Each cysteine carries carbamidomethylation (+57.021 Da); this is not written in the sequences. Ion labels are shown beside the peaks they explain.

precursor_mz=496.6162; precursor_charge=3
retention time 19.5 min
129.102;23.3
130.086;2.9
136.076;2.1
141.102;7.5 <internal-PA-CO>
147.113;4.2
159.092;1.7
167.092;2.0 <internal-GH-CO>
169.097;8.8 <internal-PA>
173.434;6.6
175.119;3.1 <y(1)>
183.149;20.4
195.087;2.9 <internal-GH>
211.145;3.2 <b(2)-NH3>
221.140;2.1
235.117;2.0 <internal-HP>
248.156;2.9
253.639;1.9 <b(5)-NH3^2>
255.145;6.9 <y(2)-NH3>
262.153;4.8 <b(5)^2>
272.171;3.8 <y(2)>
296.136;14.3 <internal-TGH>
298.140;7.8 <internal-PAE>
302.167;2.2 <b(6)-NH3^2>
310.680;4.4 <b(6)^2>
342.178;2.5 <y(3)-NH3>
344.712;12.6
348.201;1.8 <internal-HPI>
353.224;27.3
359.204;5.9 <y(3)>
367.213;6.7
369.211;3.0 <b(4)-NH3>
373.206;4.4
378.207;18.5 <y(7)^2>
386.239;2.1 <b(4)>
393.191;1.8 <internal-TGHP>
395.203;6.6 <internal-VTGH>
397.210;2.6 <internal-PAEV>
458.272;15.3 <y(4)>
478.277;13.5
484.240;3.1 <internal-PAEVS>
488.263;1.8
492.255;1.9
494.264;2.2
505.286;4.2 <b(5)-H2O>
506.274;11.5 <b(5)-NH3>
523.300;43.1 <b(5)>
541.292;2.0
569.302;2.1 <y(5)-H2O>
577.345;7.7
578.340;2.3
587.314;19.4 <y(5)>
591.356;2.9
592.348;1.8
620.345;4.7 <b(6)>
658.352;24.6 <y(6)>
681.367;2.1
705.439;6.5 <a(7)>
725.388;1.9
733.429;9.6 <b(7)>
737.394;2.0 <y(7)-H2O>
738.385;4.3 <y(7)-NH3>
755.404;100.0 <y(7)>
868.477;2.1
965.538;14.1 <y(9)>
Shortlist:
1. KVTGHPIPAEVSPR (confidence 99%)
PTMs: none
Monoisotopic mass: 1486.8256 Da
Mass error: +0.8 ppm
Share of listed intensity explained: 71%
Backbone bonds with an ion: 10 of 13
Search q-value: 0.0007
Protein: UDP-glucose 4-epimerase (galE, D5RCY1)
Protein positions: 268-281
Protein's organism: Fusobacterium nucleatum
Neutral mass: 1486.827 Da
Order not shown by the fragments: K1-G4

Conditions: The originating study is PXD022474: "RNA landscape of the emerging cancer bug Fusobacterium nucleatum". The origin of the sample is Fusobacterium nucleatum subsp. nucleatum ATCC 23726. Conditions of this sample: strain: ATCC 23726. The proteins had been digested by trypsin. Spectra were acquired by HCD fragmentation; the instrument was Orbitrap Fusion.